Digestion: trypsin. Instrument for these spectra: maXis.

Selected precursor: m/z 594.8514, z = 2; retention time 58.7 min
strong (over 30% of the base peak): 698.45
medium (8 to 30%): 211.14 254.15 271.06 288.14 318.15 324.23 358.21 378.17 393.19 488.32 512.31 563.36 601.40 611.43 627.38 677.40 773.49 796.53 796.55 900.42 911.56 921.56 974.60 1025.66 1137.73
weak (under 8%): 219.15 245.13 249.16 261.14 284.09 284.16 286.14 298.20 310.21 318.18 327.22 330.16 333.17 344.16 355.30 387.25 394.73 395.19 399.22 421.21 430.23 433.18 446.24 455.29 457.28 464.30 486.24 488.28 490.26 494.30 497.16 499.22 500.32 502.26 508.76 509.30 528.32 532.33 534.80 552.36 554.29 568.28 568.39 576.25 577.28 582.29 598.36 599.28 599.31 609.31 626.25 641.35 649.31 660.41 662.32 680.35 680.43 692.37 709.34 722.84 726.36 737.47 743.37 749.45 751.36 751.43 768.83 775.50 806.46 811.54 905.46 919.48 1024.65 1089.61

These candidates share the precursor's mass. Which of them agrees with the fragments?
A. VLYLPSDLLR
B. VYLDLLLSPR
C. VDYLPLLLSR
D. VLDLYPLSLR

Result: C, VDYLPLLLSR. The b and y ions that match come to 1 for A, 2 for B, 6 for C and 2 for D.

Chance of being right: 99%
Peak annotations: 698.45 -> y6 | 358.21 -> y3-NH3 | 378.17 -> b3 | 974.60 -> y8 | 601.40 -> y5 | 488.32 -> y4 | 324.23 -> internal-LPL | 811.54 -> y7